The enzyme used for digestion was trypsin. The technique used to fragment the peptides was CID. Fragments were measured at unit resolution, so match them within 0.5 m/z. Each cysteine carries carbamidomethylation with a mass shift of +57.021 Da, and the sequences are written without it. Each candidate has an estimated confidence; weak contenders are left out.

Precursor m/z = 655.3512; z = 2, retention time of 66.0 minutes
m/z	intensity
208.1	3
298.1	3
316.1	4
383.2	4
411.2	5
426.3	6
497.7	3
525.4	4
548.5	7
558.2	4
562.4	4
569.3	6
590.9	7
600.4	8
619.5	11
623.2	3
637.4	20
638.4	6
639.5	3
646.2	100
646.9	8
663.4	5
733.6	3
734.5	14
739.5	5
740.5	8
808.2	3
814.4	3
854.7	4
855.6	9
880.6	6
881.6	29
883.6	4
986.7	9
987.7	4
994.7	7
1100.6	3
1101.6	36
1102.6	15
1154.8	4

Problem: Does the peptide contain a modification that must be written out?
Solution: Modified: yes (a heavy SILAC label on K11 and a heavy SILAC label on K12).

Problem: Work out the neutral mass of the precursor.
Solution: (m/z − 1.00728) × 2 = 1308.688 Da.

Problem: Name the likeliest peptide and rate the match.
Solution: EGEIFADVTGK[Label:13C(6)15N(2)]K[Label:13C(6)15N(2)]
Confidence in the match: confident

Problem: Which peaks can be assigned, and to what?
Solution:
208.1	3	n/a
298.1	3	b3-H2O
316.1	4	b3
383.2	4	n/a
411.2	5	b4-H2O
426.3	6	n/a
497.7	3	n/a
525.4	4	n/a
548.5	7	y5
558.2	4	b5-H2O
562.4	4	y10++
569.3	6	n/a
590.9	7	y11++
600.4	8	n/a
619.5	11	n/a
623.2	3	n/a
637.4	20	n/a
638.4	6	n/a
639.5	3	n/a
646.2	100	p-H2O++
646.9	8	n/a
663.4	5	y6
733.6	3	n/a
734.5	14	y7
739.5	5	n/a
740.5	8	n/a
808.2	3	n/a
814.4	3	n/a
854.7	4	n/a
855.6	9	n/a
880.6	6	n/a
881.6	29	y8
883.6	4	n/a
986.7	9	n/a
987.7	4	n/a
994.7	7	y9
1100.6	3	n/a
1101.6	36	n/a
1102.6	15	n/a
1154.8	4	n/a

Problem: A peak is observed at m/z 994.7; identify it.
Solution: The signal at m/z 994.7 corresponds to y9, namely the last 9 residues (IFADVTGKK), charge 1+.